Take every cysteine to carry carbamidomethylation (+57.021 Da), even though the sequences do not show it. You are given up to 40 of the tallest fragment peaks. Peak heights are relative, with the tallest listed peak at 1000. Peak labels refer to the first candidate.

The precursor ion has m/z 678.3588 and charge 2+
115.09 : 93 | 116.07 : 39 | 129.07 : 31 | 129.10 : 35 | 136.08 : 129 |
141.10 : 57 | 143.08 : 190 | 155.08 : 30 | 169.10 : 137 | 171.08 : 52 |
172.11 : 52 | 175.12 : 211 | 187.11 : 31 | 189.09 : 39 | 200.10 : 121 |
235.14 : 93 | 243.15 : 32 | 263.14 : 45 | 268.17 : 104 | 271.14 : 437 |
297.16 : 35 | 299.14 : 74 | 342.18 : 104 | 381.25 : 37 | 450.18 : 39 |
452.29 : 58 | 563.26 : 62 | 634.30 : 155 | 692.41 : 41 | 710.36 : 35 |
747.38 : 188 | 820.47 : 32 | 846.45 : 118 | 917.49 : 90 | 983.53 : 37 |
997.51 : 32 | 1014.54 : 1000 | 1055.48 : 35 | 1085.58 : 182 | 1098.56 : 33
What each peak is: 175.12 -> y1, 450.18 -> y3, 563.26 -> y4, 634.30 -> y5, 747.38 -> y6, 846.45 -> y7, 917.49 -> y8, 1014.54 -> y9, 1085.58 -> y10, 143.08 -> b2, 271.14 -> b3, 342.18 -> b4, 997.51 -> y9-NH3, 115.09 -> a2, 243.15 -> a3, 141.10 -> int. AP-CO, 169.10 -> int. AP, 172.11 -> int. AQ-CO, 200.10 -> int. AQ, 268.17 -> int. PAV, 297.16 -> int. QAP, 381.25 -> int. PAVL, 452.29 -> int. PAVLA
ID: AAQAPAVLALCDR
Confidence: near certain, 99%
Modifications: only the fixed ones | Formula: C57H98N18O18S | Calculated monoisotopic mass: 1354.7027 Da | Precursor mass error: +0.2 ppm | Share of listed intensity explained: 81% | Bonds covered: 10 of 12 | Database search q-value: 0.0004 | Residues whose order the peaks leave open: C11-D12

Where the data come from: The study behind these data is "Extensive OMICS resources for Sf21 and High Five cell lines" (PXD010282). Organisms in this study: Spodoptera frugiperda and Trichoplusia ni. Experimental condition: strain: Sf21; material: cells; extract: tryptic peptides, high pH reversed-phase prefractionated; method: MaxQuant Andromeda peak list, HCD FTMS. The proteins had been digested by trypsin. Fragment m/z values are singly charged equivalents where a charge could be assigned, and as recorded otherwise.